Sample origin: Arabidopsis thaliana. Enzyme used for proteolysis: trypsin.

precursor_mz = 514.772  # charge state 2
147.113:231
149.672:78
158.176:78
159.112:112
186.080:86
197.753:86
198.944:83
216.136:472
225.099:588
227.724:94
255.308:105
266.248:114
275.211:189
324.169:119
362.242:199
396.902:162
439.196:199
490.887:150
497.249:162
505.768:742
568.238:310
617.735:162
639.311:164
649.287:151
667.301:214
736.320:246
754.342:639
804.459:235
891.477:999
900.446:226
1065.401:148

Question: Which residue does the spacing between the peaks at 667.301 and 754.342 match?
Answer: gap=87.041; residue=serine (S); residue mass=87.032

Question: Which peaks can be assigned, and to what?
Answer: 147.113 y1 | 275.211 y2 | 362.242 y3 | 804.459 y7 | 891.477 y8 | 225.099 b2 | 324.169 b3 | 439.196 b4 | 568.238 b5 | 667.301 b6 | 754.342 b7 | 639.311 a6 | 505.768 prec-H2O^2+ | 216.136 internal-SK

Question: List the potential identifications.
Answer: HSVDEVSKK
How sure: very strong, 99%
Not ruled out: none found